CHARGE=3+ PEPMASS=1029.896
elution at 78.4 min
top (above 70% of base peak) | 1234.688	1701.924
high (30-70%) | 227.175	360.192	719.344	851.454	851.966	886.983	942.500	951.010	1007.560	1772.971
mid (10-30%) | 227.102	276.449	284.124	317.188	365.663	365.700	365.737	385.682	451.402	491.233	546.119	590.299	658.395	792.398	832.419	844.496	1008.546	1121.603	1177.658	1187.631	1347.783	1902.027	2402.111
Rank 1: LLEPVYMVEIQAPEGALGGIYSVLNQKR (0.90)
Bonds covered: 11 of 27
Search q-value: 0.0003
Observed mass: 3086.666 Da
Residues whose order the peaks leave open: E3-M7, V8-I10, P13-A16, G19-I20, S22-V23, L24-R28
Assigned peaks:
658.40  y5
844.50  y7
1007.56  y8
1177.66  y10
1234.69  y11
1347.78  y12
1701.92  y16
851.45  y16^2+
1772.97  y17
886.98  y17^2+
951.01  y18^2+
1121.60  y21^2+
227.18  b2
1187.63  b10
942.50  y18-NH3^2+
227.10  int EP
284.12  int PEG
360.19  int PVY
491.23  int PVYM
590.30  int PVYMV
719.34  int PVYMVE

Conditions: The sample material stems from Arabidopsis thaliana. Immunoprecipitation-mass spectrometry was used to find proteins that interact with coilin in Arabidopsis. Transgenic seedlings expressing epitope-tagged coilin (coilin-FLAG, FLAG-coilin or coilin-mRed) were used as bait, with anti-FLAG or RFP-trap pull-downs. Conditions of this sample: strain: Col-0; material: seedlings; time: 2 weeks old. Digested with trypsin. Instrument = Q Exactive; fragmentation = HCD.